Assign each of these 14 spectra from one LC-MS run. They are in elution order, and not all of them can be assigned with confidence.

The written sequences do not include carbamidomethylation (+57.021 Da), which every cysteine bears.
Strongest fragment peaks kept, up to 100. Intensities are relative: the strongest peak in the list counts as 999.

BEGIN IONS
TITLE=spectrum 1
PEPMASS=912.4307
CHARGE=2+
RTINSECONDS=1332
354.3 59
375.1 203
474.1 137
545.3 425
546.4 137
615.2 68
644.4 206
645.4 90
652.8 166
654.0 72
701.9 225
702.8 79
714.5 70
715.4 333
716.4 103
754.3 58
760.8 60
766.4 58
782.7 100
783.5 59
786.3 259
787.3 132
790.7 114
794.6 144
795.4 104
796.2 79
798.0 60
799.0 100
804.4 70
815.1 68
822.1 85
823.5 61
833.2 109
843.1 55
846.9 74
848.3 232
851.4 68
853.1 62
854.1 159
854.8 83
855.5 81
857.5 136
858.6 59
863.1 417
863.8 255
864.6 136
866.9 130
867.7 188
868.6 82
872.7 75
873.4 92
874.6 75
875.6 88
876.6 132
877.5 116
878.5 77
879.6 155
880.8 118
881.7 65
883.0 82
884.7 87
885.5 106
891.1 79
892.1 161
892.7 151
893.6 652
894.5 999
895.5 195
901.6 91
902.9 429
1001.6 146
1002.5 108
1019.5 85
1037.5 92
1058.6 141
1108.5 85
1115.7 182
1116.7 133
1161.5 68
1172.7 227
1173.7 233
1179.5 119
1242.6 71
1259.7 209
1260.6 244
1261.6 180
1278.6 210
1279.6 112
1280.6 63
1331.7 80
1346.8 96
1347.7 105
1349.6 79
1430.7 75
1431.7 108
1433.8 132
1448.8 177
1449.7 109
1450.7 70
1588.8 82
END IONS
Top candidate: ASGSSSSSGGGSGAAAVAVAER with an M+1 precursor
Confidence: almost certain
Modified residues: none
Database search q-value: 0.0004
Explained peaks: 375.1: y3 | 545.3: y5 | 644.4: y6 | 715.4: y7 | 786.3: y8 | 857.5: y9 | 1001.6: y11 | 1058.6: y12 | 1115.7: y13 | 1172.7: y14 | 1259.7: y15 | 1346.8: y16 | 1433.8: y17 | 760.8: y18^2 | 833.2: y20^2 | 876.6: y21^2 | 1037.5: b14 | 1108.5: b15 | 1179.5: b16 | 1278.6: b17 | 1349.6: b18 | 1448.8: b19 | 1242.6: y15-NH3 | 804.4: b11-H2O | 1019.5: b14-H2O | 1161.5: b16-H2O | 1260.6: b17-H2O | 1331.7: b18-H2O | 1430.7: b19-H2O | 902.9: prec-H2O^2 | 546.4: y5 13C | 645.4: y6 13C | 716.4: y7 13C | 787.3: y8 13C | 858.6: y9 13C | 1002.5: y11 13C | 1116.7: y13 13C | 1261.6: b17-H2O 13C | 1279.6: b17 13C | 1449.7: b19 13C

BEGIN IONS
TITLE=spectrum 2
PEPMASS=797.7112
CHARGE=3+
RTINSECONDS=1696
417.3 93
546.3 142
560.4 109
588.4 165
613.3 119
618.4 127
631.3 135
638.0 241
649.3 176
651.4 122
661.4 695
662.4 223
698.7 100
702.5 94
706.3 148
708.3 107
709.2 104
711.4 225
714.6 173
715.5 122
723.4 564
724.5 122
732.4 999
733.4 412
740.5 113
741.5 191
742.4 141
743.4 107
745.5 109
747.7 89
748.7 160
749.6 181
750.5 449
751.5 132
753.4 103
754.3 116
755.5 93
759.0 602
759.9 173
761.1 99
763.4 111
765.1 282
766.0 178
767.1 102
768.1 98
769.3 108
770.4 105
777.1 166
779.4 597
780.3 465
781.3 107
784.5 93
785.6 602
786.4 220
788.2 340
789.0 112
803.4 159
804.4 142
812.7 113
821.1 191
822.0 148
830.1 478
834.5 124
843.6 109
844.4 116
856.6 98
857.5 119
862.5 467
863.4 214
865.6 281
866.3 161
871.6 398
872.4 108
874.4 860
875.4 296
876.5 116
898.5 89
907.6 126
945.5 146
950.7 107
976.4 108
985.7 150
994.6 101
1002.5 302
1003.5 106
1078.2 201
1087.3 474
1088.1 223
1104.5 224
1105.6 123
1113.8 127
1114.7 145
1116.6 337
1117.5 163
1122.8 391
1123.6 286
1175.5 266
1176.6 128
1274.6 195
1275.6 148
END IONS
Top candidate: AASSSSSAGGVNGAAVNGAAAADEQAAK with an M+1 precursor
Confidence: highly likely
Modified residues: none
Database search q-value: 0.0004
Explained peaks: 417.3: y4 | 546.3: y5 | 661.4: y6 | 732.4: y7 | 803.4: y8 | 874.4: y9 | 945.5: y10 | 1002.5: y11 | 1116.6: y12 | 765.1: y17^2 | 871.6: y20^2 | 950.7: y22^2 | 649.3: b8 | 706.3: b9 | 763.4: b10 | 976.4: b12 | 1104.5: b14 | 1175.5: b15 | 588.4: b15^2 | 1274.6: b16 | 638.0: b16^2 | 723.4: b18^2 | 759.0: b19^2 | 830.1: b21^2 | 865.6: b22^2 | 1087.3: b26^2 | 1122.8: b27^2 | 857.5: y9-NH3 | 631.3: b8-H2O | 844.4: b11-H2O | 785.6: b20-H2O^2 | 862.5: b11 or y20-H2O^2 | 662.4: y6 13C | 733.4: y7 13C | 875.4: y9 13C | 1003.5: y11 13C | 1105.6: b14 13C | 1117.5: y12 13C | 1176.6: b15 13C | 1275.6: b16 13C

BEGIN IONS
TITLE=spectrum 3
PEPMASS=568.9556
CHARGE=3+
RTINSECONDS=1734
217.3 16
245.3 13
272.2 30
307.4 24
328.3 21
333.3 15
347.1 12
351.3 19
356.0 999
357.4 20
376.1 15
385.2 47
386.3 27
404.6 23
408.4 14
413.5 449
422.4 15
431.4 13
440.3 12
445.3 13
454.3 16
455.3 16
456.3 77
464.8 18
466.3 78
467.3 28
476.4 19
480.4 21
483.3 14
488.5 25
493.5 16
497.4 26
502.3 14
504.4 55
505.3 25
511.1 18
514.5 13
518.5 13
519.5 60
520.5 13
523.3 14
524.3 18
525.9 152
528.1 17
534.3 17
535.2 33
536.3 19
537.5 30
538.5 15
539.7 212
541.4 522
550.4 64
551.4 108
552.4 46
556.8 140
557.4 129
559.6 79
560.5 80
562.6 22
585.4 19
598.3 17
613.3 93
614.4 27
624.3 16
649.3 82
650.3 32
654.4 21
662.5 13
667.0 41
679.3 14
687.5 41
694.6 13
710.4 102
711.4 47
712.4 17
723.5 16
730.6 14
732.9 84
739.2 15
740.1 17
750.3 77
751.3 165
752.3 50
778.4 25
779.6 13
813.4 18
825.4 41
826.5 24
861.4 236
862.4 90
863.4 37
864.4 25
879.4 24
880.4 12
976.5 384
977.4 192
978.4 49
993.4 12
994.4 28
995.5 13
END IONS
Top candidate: EPGLRNPDDPFYKR with an M+1 precursor
Confidence: almost certain
Modified residues: none
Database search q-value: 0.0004
Explained peaks: 466.3: y3 | 613.3: y4 | 710.4: y5 | 356.0: y5^2 | 825.4: y6 | 413.5: y6^2 | 519.5: y8^2 | 654.4: y10^2 | 525.9: y13^3 | 879.4: b8 | 994.4: b9 | 649.3: b6-H2O | 861.4: b8-H2O | 976.5: b9-H2O | 467.3: y3 13C | 614.4: y4 13C | 711.4: y5 13C | 826.5: y6 13C | 862.4: b8-H2O 13C | 880.4: b8 13C | 977.4: b9-H2O 13C | 995.5: b9 13C

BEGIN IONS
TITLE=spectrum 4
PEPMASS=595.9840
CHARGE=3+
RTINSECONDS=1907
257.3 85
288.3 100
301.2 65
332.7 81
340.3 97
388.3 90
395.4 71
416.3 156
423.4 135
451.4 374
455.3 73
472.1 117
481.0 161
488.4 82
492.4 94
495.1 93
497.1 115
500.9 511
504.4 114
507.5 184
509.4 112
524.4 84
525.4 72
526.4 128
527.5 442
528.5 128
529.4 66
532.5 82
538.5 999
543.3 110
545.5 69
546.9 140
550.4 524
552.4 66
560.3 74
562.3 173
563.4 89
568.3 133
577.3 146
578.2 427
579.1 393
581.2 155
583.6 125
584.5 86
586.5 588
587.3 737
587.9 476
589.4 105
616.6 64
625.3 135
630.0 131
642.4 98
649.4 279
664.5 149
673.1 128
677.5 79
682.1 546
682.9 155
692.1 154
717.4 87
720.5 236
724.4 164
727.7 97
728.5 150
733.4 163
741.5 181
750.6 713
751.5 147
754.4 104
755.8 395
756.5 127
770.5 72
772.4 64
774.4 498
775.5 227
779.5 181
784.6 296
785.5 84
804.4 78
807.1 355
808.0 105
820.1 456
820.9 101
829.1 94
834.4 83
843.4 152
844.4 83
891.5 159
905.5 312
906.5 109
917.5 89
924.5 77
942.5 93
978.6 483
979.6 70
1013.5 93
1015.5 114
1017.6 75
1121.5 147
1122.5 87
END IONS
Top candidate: TALHYSVAYDHPVIAK with an M+1 precursor
Confidence: almost certain
Modified residues: none
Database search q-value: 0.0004
Explained peaks: 527.5: y5 | 664.5: y6 | 779.5: y7 | 942.5: y8 | 472.1: y8^2 | 1013.5: y9 | 507.5: y9^2 | 682.1: y12^2 | 455.3: y12^3 | 750.6: y13^2 | 500.9: y13^3 | 807.1: y14^2 | 538.5: y14^3 | 423.4: b4 | 586.5: b5 | 772.4: b7 | 1121.5: b10 | 630.0: b11^2 | 784.6: b14^2 | 820.1: b15^2 | 509.4: y5-H2O | 924.5: y8-H2O | 754.4: b7-H2O | 552.4: b10-H2O^2 | 528.5: y5 13C | 1122.5: b10 13C

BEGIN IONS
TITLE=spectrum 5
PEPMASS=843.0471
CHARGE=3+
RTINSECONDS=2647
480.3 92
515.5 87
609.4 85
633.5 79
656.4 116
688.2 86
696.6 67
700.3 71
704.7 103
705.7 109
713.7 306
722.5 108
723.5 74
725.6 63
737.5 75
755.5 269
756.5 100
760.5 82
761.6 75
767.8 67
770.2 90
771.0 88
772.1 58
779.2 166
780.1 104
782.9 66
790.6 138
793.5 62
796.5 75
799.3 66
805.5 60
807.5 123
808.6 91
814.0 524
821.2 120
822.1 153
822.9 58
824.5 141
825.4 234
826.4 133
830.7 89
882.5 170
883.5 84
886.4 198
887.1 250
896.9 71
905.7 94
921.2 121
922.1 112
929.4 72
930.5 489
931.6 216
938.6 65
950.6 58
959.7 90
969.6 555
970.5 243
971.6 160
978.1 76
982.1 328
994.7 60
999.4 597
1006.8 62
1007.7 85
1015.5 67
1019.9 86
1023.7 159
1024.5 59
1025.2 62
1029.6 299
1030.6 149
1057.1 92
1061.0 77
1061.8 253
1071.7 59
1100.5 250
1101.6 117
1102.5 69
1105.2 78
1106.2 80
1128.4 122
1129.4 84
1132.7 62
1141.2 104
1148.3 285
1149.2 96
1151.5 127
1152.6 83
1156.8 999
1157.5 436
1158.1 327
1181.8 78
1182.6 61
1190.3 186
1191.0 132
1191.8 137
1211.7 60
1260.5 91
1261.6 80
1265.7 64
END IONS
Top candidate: NVGNQATHTDLNCMSCLEYAVK with an M+2 precursor
Confidence: more likely than not
Competing matches: NVGNQATHTDLN(deam)CMSCLEYAVK with an M+1 precursor, less likely
Deamidation and a 13C precursor both add about 1 Da.
Explained peaks (first sequence): 480.3: y4 | 609.4: y5 | 722.5: y6 | 882.5: y7 | 969.6: y8 | 1100.5: y9 | 1260.5: y10 | 688.2: y11^2 | 921.2: y15^2 | 1128.4: y19^2 | 1156.8: y20^2 | 1151.5: b11 | 1265.7: b12 | 633.5: b12^2 | 713.7: b13^2 | 779.2: b14^2 | 1023.7: b18^2 | 1105.2: b19^2 | 1190.3: b21^2 | 883.5: y7 13C | 970.5: y8 13C | 1101.6: y9 13C | 1152.6: b11 13C | 1261.6: y10 13C

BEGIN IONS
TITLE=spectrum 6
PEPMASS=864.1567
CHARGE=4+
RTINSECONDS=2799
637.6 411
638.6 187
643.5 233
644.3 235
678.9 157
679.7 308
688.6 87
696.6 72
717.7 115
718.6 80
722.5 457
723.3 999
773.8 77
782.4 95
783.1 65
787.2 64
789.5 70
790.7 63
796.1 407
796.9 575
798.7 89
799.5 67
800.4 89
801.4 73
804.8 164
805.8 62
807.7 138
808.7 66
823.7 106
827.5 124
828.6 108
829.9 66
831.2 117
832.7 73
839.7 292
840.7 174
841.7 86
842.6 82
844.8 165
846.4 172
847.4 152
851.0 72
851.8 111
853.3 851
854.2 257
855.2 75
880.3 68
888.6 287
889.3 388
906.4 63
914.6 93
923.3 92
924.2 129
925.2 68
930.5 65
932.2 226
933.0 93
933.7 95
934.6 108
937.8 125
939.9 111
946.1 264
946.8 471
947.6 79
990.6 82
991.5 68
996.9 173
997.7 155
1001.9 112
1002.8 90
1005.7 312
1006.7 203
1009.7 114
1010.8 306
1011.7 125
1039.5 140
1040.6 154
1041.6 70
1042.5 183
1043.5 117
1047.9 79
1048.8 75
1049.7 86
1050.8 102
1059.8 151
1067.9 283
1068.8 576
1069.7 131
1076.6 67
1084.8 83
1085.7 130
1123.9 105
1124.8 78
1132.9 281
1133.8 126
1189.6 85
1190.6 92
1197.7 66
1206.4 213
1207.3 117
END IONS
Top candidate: AKINGPDMSQFEDEDANFSAPVEHSVPAPQPK with an M+1 precursor
Confidence: more likely than not
Competing matches: AKIN(deam)GPDMSQFEDEDANFSAPVEHSVPAPQPK, less likely; AKINGPDMSQFEDEDAN(deam)FSAPVEHSVPAPQPK, less likely; AKINGPDMSQ(deam)FEDEDANFSAPVEHSVPAPQPK, less likely
Deamidation and a 13C precursor both add about 1 Da.
Explained peaks (first sequence): 637.6: y6 | 823.7: y8 | 722.5: y14^2 | 796.1: y15^2 | 853.3: y16^2 | 888.6: y17^2 | 946.1: y18^2 | 1010.8: y19^2 | 827.5: b8 | 1042.5: b10 | 1189.6: b11 | 1005.7: b18^2 | 638.6: y6 13C | 1043.5: b10 13C

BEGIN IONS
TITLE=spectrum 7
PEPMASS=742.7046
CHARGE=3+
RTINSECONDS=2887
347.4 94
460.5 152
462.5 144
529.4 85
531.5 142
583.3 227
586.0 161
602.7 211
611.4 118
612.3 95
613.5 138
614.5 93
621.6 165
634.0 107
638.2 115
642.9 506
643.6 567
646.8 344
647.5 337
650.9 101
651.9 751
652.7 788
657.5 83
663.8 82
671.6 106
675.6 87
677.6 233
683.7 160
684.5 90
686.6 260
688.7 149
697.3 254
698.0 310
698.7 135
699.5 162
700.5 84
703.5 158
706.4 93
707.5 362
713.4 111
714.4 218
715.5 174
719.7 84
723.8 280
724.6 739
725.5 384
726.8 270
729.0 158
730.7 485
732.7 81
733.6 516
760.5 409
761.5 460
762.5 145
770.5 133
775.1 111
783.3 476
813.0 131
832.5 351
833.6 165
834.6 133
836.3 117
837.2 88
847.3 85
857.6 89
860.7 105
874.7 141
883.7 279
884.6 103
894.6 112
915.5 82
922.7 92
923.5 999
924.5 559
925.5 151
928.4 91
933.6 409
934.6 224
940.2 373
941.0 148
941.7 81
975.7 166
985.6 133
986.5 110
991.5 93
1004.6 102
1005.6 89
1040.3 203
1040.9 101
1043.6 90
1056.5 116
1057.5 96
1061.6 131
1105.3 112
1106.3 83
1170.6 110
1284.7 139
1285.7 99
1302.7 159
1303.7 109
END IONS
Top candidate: RGGVGWFYPGSGATADSVIAEK with an M+1 precursor
Confidence: almost certain
Modified residues: none
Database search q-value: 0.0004
Explained peaks: 347.4: y3 | 761.5: y7 | 832.5: y8 | 933.6: y9 | 1004.6: y10 | 1061.6: y11 | 531.5: y11^2 | 1302.7: y14 | 651.9: y14^2 | 733.6: y15^2 | 928.4: y18^2 | 613.5: b6 | 760.5: b7 | 923.5: b8 | 462.5: b8^2 | 611.4: b12^2 | 646.8: b13^2 | 697.3: b14^2 | 883.7: b18^2 | 940.2: b19^2 | 975.7: b20^2 | 1040.3: b21^2 | 762.5: y7 13C | 833.6: y8 13C | 924.5: b8 13C | 934.6: y9 13C | 1303.7: y14 13C

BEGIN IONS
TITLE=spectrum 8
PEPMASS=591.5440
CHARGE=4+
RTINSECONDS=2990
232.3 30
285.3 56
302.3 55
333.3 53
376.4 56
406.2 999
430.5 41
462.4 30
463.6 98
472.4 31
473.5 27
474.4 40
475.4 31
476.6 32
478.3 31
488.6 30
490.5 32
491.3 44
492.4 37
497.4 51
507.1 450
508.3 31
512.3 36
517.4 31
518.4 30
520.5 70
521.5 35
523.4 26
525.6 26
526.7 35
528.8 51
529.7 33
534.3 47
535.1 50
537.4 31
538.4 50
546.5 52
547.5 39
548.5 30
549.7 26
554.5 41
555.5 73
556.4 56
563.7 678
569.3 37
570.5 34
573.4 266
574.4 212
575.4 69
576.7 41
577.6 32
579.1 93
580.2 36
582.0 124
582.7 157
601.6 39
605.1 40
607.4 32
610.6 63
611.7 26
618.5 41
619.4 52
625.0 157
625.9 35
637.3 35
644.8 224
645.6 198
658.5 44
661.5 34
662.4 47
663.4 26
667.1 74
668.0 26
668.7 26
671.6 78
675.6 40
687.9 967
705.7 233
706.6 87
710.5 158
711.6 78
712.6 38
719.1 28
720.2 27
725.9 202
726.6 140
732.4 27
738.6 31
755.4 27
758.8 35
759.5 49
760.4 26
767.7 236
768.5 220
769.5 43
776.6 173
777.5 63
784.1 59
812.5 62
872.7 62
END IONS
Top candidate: WDGMKPLNMYLSDVRPPEGR with an M+2 precursor
Confidence: almost certain
Modified residues: none
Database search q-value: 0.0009
Explained peaks: 507.1: y9^2 | 563.7: y10^2 | 644.8: y11^2 | 582.0: y15^3 | 625.0: y16^3 | 725.9: y19^3 | 776.6: b13^2 | 767.7: y13^2 or b13-H2O^2

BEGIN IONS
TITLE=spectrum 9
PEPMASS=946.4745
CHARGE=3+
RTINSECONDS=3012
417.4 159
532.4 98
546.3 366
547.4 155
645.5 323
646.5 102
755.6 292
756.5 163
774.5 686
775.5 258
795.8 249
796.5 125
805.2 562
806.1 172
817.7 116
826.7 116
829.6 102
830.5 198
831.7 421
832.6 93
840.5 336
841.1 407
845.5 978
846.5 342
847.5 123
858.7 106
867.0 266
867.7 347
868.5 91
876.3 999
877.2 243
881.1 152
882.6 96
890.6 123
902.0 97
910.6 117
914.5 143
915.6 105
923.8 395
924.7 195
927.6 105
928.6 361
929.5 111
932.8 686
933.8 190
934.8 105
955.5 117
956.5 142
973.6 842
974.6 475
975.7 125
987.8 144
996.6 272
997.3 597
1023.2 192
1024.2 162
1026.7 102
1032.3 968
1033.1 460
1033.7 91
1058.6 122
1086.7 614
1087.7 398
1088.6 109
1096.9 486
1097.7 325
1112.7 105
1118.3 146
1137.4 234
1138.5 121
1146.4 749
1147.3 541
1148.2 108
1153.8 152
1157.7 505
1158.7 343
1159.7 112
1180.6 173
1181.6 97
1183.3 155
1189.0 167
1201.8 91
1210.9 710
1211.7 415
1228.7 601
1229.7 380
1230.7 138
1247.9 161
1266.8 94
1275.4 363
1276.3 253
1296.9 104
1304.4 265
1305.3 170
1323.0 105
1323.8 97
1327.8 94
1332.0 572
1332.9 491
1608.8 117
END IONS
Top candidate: TQLEAATAAHGEGSGQVAALQAEVEELR with an M+1 precursor
Confidence: more likely than not
Competing matches: TQLEAATAAHGEGSGQ(deam)VAALQAEVEELR, less likely
Deamidation and a 13C precursor both add about 1 Da.
Explained peaks (first sequence): 417.4: y3 | 546.3: y4 | 645.5: y5 | 774.5: y6 | 845.5: y7 | 973.6: y8 | 1086.7: y9 | 1157.7: y10 | 1228.7: y11 | 1327.8: y12 | 1183.3: y24^2 | 1247.9: y25^2 | 1304.4: y26^2 | 1180.6: b12 | 755.6: b16^2 | 1608.8: b17 | 805.2: b17^2 | 840.5: b18^2 | 876.3: b19^2 | 932.8: b20^2 | 996.6: b21^2 | 1032.3: b22^2 | 1096.9: b23^2 | 1146.4: b24^2 | 1210.9: b25^2 | 1275.4: b26^2 | 1332.0: b27^2 | 955.5: y8-H2O | 956.5: y8-NH3 | 867.0: b19-H2O^2 | 1023.2: b22-H2O^2 | 1201.8: b25-H2O^2 | 547.4: y4 13C | 646.5: y5 13C | 775.5: y6 13C | 846.5: y7 13C | 974.6: y8 13C | 1087.7: y9 13C | 1158.7: y10 13C | 1181.6: b12 13C | 1229.7: y11 13C

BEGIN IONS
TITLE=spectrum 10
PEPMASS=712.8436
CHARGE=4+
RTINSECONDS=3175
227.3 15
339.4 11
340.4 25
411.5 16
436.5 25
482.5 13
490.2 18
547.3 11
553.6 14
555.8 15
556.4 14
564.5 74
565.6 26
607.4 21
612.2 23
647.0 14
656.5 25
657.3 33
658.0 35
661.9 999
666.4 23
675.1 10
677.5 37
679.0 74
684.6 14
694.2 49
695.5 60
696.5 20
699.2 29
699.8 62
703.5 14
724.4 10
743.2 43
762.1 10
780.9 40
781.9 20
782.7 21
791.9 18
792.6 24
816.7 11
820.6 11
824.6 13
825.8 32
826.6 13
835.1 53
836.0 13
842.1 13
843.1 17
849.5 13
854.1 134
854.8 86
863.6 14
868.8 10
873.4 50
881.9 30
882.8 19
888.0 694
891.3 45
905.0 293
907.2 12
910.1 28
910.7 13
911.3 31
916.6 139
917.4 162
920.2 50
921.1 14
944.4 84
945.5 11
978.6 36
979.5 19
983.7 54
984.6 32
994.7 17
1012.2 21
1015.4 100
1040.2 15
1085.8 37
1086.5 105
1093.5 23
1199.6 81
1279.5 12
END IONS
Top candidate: VSTGYLFHESYFWHNPGFIQNFR with an M+2 precursor
Confidence: almost certain
Modified residues: none
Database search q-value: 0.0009
Explained peaks: 436.5: y3 | 564.5: y4 | 677.5: y5 | 978.6: y8 | 854.1: y20^3 | 916.6: y22^3 | 983.7: b16^2 | 1012.2: b17^2 | 1085.8: b18^2 | 854.8: y13-NH3^2 or y13-H2O^2 | 565.6: y4 13C | 979.5: y8 13C

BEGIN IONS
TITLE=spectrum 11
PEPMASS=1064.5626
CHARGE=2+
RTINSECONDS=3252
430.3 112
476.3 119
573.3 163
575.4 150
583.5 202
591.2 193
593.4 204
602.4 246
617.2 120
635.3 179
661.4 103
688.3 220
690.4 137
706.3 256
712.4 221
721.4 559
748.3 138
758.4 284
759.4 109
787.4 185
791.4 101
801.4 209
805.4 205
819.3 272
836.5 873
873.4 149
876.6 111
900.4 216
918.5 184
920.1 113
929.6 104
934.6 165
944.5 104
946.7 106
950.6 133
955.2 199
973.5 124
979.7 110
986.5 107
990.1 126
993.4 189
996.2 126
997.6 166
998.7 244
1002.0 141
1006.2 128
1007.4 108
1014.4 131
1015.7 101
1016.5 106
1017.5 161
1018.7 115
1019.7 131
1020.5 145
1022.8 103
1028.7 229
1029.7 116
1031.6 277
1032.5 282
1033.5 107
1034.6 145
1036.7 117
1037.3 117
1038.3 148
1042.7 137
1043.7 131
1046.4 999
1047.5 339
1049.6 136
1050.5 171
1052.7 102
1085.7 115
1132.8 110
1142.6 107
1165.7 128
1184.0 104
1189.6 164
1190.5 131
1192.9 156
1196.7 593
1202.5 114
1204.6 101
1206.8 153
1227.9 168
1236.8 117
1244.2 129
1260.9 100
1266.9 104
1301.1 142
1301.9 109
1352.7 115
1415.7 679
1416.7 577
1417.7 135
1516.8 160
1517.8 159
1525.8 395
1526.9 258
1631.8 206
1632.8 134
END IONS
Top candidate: GVLLLDTPEGTSWRPGSAASL with an M+1 precursor
Confidence: almost certain
Modified residues: none
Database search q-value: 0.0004
Explained peaks: 602.4: y7 | 758.4: y8 | 944.5: y9 | 1031.6: y10 | 1189.6: y12 | 1415.7: y14 | 1516.8: y15 | 1631.8: y16 | 929.6: y18^2 | 712.4: b7 | 1525.8: b14 | 593.4: b6-H2O | 791.4: b8-H2O | 1165.7: b12-H2O | 759.4: y8 13C | 1190.5: y12 13C | 1416.7: y14 13C | 1517.8: y15 13C | 1526.9: b14 13C | 1632.8: y16 13C

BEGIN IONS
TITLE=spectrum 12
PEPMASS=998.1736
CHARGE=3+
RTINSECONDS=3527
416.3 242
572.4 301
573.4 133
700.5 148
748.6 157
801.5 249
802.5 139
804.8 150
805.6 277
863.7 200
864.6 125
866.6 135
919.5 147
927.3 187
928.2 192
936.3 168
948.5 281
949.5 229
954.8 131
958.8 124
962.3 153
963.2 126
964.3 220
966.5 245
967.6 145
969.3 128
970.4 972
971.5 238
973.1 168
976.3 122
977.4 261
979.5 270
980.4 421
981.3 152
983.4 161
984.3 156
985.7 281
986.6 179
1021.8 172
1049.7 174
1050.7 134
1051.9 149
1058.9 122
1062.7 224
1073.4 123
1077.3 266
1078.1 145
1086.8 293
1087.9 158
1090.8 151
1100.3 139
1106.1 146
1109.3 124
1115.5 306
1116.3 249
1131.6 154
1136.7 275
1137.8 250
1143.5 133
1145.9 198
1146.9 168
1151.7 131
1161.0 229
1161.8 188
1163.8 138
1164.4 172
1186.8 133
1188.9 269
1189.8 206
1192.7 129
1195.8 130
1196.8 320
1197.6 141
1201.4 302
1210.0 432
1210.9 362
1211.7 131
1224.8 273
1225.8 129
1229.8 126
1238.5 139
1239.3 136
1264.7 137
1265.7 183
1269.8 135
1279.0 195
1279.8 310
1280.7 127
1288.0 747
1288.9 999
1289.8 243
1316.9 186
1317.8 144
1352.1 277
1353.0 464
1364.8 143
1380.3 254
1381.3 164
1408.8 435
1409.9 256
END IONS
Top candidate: N(deam)GVDRNPDCSLLATLVQSTFTQGVQLR with an M+2 precursor
Confidence: more likely than not
Competing matches: NGVDRNPDCSLLATLVQ(deam)STFTQGVQLR with an M+2 precursor, less likely
Explained peaks (first sequence): 416.3: y3 | 572.4: y5 | 700.5: y6 | 801.5: y7 | 948.5: y8 | 1049.7: y9 | 1136.7: y10 | 1264.7: y11 | 1224.8: y22^2 | 928.2: b17^2 | 1210.0: b22^2 | 1288.0: b24^2 | 1408.8: b26^2 | 573.4: y5 13C | 802.5: y7 13C | 1050.7: y9 13C | 1137.8: y10 13C

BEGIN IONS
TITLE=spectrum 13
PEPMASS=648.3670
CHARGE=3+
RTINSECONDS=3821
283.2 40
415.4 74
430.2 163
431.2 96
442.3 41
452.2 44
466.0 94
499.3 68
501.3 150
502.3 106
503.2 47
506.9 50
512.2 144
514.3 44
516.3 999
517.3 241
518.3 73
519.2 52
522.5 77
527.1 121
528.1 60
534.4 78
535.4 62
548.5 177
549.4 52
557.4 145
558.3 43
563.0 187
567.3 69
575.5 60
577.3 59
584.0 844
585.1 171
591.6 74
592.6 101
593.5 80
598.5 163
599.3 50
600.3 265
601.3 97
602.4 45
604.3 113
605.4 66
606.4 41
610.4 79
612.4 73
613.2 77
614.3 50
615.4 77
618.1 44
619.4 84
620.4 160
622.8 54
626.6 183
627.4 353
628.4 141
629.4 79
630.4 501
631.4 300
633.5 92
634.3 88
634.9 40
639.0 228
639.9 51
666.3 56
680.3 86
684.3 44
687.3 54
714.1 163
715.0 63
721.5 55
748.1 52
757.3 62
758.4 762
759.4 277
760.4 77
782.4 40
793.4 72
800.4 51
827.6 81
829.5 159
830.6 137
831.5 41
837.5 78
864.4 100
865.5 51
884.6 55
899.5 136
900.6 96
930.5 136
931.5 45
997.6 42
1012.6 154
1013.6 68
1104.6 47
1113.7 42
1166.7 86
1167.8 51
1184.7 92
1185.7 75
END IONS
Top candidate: GGPAFAVSLVITAIEPMLR with an M+1 precursor
Confidence: almost certain
Modified residues: none
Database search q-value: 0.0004
Explained peaks: 516.3: y4 | 758.4: y6 | 829.5: y7 | 930.5: y8 | 466.0: y8^2 | 522.5: y9^2 | 721.5: y13^2 | 283.2: b4 | 430.2: b5 | 501.3: b6 | 600.3: b7 | 687.3: b8 | 800.4: b9 | 899.5: b10 | 1012.6: b11 | 1113.7: b12 | 557.4: b12^2 | 1184.7: b13 | 714.1: b15^2 | 627.4: y5-H2O | 563.0: y10-H2O^2 | 619.4: y11-H2O^2 | 782.4: b9-H2O | 548.5: b12-H2O^2 | 1166.7: b13-H2O | 584.0: b13-H2O^2 | 517.3: y4 13C | 601.3: b7 13C | 759.4: y6 13C | 900.6: b10 13C | 931.5: y8 13C | 1013.6: b11 13C | 1167.8: b13-H2O 13C | 1185.7: b13 13C

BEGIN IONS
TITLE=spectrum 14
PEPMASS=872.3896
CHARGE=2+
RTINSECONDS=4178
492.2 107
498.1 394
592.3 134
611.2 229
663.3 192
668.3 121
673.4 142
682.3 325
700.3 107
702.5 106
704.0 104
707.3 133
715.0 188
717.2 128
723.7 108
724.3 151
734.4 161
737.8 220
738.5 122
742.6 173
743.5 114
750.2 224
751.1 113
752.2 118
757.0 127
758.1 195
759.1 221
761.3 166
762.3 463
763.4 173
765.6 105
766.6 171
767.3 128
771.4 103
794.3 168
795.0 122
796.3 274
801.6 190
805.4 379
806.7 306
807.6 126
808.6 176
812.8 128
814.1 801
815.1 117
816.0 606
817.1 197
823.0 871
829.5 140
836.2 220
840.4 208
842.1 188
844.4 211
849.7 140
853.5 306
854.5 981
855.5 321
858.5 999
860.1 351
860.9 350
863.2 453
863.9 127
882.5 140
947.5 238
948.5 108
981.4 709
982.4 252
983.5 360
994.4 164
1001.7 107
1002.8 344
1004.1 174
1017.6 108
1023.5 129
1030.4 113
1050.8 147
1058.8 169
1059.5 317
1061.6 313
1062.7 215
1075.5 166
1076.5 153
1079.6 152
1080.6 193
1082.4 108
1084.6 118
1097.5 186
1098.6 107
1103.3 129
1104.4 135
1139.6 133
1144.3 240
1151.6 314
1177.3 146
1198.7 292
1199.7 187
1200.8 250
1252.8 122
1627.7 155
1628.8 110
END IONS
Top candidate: EAYDIAVNAGATFSGCP with an M+1 precursor
Confidence: more likely than not
Explained peaks: 668.3: y6 | 796.3: y8 | 981.4: y10 | 1080.6: y11 | 1151.6: y12 | 592.3: b5 | 663.3: b6 | 762.3: b7 | 947.5: b9 | 1075.5: b11 | 1627.7: b16 | 734.4: a7 | 863.2: prec-H2O^2 | 763.4: b7 13C | 948.5: b9 13C | 982.4: y10 13C | 1628.8: b16 13C

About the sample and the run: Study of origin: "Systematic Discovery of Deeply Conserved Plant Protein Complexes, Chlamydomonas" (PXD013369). Biological source: Chlamydomonas reinhardtii. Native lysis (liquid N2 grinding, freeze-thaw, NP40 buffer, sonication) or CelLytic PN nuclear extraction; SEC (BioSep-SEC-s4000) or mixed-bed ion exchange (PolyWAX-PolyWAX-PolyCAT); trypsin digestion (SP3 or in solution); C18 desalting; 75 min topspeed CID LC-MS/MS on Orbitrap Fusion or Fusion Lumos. Recorded for this sample: run type: fraction series; material: whole cells; fraction: 50. Proteins were proteolysed with trypsin. Fragmentation by CID. Fragment tolerance: 0.5 m/z.